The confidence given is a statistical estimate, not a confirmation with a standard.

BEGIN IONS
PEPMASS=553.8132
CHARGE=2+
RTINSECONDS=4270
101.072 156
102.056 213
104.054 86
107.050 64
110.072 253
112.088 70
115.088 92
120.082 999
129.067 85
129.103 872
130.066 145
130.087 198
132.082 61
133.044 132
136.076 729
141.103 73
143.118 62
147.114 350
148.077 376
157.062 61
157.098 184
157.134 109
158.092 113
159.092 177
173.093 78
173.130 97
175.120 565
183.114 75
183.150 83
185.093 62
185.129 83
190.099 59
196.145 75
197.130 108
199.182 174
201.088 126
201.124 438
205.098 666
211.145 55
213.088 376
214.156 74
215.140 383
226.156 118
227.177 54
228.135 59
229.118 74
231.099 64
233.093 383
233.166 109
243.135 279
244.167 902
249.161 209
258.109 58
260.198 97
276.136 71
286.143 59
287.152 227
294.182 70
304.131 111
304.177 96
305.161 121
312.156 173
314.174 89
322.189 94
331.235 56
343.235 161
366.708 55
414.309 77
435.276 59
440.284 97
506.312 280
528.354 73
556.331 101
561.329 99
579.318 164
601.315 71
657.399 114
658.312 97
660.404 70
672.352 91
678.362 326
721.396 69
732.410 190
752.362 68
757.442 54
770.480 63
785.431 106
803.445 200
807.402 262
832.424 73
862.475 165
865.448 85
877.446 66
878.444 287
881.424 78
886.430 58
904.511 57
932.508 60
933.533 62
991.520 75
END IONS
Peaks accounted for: y1 +R 175.120; y2 +F 322.189; y3 +L 435.276; y4 +A 506.312; y6 +PE 732.410; y6++ 366.708; y7 +A 803.445; b2 +FR 304.177; b5 +APE 601.315; b6 +A 672.352; b7 +L 785.431; b8 +F 932.508; y1-NH3 158.092; y2-NH3 305.161; b2-NH3 287.152; a7 757.442; a8 904.511; Imm-E 102.056; Imm-R-NH3 112.088; Imm-F 120.082
Top candidate: FRAPEALFR
Probability: 0.99
Close rivals: none found
Elemental formula: C52H79N15O12
Precursor mass error: +7.7 ppm
Bond coverage: 6 of 8
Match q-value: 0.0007
Observed mass: 1105.612 Da
Residues the ladder does not order: F1-R2, P4-E5

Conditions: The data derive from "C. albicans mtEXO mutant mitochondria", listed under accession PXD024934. The sample originates from Candida albicans. Proteins were subjected to digestion with trypsin. Spectra from LTQ Orbitrap Elite, fragmentation method HCD.